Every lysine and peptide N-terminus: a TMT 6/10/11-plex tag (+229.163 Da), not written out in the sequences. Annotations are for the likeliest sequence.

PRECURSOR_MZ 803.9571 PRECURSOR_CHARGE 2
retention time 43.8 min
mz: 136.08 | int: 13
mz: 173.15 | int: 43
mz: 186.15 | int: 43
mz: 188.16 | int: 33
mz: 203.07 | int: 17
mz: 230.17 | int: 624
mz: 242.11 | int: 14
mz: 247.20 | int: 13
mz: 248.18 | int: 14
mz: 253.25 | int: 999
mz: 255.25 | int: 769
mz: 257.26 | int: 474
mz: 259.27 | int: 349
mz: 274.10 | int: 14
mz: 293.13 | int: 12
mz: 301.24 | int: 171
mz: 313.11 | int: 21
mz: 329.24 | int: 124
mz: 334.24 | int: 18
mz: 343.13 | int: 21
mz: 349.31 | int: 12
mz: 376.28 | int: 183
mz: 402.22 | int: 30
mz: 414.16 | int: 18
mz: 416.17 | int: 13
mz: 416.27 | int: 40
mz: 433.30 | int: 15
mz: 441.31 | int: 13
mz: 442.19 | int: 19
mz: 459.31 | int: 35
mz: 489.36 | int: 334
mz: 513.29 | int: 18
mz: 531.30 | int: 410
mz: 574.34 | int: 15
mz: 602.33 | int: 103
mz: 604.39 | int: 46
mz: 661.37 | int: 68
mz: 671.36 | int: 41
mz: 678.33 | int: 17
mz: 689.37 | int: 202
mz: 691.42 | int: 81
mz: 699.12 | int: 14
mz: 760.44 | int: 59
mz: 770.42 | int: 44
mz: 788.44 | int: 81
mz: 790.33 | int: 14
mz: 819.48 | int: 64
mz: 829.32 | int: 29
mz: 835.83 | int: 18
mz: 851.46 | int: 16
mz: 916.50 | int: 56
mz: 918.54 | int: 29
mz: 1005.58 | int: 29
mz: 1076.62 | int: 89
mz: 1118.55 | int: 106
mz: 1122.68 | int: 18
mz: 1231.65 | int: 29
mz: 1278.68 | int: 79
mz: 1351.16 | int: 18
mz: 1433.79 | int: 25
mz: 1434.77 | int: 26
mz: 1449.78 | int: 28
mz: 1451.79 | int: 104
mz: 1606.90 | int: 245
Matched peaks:
376.28 → y1 +K
489.36 → y2 +L
604.39 → y3 +D
691.42 → y4 +S
819.48 → y5 +Q
918.54 → y6 +V
1005.58 → y7 +S
1076.62 → y8 +A
1278.68 → y10 +SD
329.24 → b1 +V
416.27 → b2 +S
531.30 → b3 +D
602.33 → b4 +A
689.37 → b5 +S
788.44 → b6 +V
916.50 → b7 +Q
1118.55 → b9 +SD
1231.65 → b10 +L
513.29 → b3-H2O
671.36 → b5-H2O
770.42 → b6-H2O
301.24 → a1
574.34 → a4
661.37 → a5
760.44 → a6
1606.90 → precursor
274.10 → int(SDA)
230.17 → whole tag
Best hit: VSDASVQSDLK, probability 0.99
Elemental formula: C63[13C]8H121N15[15N]2O24
Theoretical neutral mass: 1605.8979 Da
Mass error: +1.1 ppm
Matched intensity: 50%
Bonds covered: 10 of 10
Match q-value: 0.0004
Neutral mass: 1605.900 Da
Residues whose order the peaks leave open: none

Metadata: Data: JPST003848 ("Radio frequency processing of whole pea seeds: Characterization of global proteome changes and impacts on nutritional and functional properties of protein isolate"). The origin of the sample is Lathyrus oleraceus subsp. oleraceus. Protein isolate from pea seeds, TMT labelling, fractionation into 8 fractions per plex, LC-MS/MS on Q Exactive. The protein sample was treated with trypsin for digestion. The mass spectrometer was Q Exactive.